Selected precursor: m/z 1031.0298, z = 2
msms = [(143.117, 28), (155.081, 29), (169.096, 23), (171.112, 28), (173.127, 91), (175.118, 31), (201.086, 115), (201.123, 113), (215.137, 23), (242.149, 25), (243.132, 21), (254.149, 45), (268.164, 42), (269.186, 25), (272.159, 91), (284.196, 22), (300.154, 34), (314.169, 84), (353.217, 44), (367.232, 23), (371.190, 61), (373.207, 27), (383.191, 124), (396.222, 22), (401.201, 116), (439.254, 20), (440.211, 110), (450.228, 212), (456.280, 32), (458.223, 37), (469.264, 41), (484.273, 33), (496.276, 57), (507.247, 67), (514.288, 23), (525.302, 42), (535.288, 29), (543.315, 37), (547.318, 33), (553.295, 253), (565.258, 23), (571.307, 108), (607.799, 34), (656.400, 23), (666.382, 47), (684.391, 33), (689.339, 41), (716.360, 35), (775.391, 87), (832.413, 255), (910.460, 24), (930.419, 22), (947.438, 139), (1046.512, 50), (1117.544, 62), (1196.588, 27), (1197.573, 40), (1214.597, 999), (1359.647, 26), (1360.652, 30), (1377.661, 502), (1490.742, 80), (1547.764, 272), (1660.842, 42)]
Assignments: 1214.597 -> y(11); 1377.661 -> y(12); 1547.764 -> y(14); 553.295 -> b(6)-H2O; 450.228 -> y(4); 947.438 -> y(8); 383.191 -> b(4)-H2O; 401.201 -> b(4); 201.086 -> int. AE; 201.123 -> b(2); 440.211 -> int. PAVD[Carbamidomethyl]; 571.307 -> b(6); 173.127 -> a(2); 272.159 -> b(3); 775.391 -> y(7); 314.169 -> int. IAE; 1490.742 -> y(13); 1117.544 -> y(10); 371.190 -> int. AELG; 496.276 -> b(5)-H2O; 1046.512 -> y(9); 666.382 -> b(7)-H2O; 254.149 -> b(3)-H2O; 1660.842 -> y(15); 268.164 -> int. PAV; 689.339 -> y(12)++; 1197.573 -> y(11)-NH3; 543.315 -> a(6); 607.799 -> y(11)++; 300.154 -> int. ELG; 684.391 -> b(7); 175.118 -> y(1); 1360.652 -> y(12)-H2O M+1; 171.112 -> int. LG; 143.117 -> int. LG-CO; 1196.588 -> y(11)-H2O; 373.207 -> a(4); 1359.647 -> y(12)-H2O; 169.096 -> int. PA; 565.258 -> y(5); 215.137 -> int. EL-CO; 514.288 -> b(5); 656.400 -> a(7); 930.419 -> y(8)-NH3; 284.196 -> int. LGI; 243.132 -> int. EL
Top candidate: SIAELGIYPAVD[Carbamidomethyl]PLDSTSR
Estimated confidence: weak
Alternative assignments: SIAELGIYPAVDPLD[Carbamidomethyl]STSR (very weak)
The doubt is over which residue is modified.

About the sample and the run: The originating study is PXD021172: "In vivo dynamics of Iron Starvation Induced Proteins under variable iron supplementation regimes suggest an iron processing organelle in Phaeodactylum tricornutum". The sample under study is from Phaeodactylum tricornutum. Sample details: material: cells. Proteolysis: trypsin. What were the spectra measured on? Q Exactive Plus.